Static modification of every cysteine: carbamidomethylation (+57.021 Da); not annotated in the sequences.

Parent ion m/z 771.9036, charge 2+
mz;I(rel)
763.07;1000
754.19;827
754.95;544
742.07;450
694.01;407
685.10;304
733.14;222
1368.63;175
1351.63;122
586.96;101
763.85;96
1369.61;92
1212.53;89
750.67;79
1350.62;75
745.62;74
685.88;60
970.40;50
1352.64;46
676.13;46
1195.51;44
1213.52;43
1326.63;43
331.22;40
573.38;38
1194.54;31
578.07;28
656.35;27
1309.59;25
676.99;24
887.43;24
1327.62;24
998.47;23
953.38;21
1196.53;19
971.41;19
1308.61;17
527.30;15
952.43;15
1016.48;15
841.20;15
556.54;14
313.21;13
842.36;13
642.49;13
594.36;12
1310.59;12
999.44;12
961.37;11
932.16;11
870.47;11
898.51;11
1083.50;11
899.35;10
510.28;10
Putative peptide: QLERENAELERR (firm, 99%)
PTMs: none; Molecular formula: C62H107N23O23; Precursor error: +1.1 ppm; Intensity explained: 43%; Cleavages seen: 6 of 11; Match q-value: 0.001; Residues whose order the peaks leave open: Q1-E3, R4-E5, N6-E8
Annotation:
* 331.22 = y2
* 573.38 = y4
* 887.43 = y7
* 586.96 = y9(2+)
* 656.35 = b5
* 970.40 = b8
* 1083.50 = b9
* 1212.53 = b10
* 1368.63 = b11
* 685.10 = b11(2+)
* 998.47 = y8-H2O
* 952.43 = b8-H2O
* 953.38 = b8-NH3
* 1194.54 = b10-H2O
* 1195.51 = b10-NH3
* 1350.62 = b11-H2O
* 1351.63 = b11-NH3
* 763.07 = parent-H2O(2+)
* 971.41 = b8 M+1
* 1196.53 = b10-NH3 M+1
* 1213.52 = b10 M+1
* 1352.64 = b11-NH3 M+1
* 1369.61 = b11 M+1

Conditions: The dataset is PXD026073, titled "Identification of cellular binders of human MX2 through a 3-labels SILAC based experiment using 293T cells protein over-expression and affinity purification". The sample derives from Homo sapiens. Conditions of this sample: strain: 293T; material: cell lysate; extract: streptavidin affinity purification. Digestion: trypsin. The instrument used was LTQ Orbitrap Velos. MS2 resolution: low (0.5 m/z tolerance).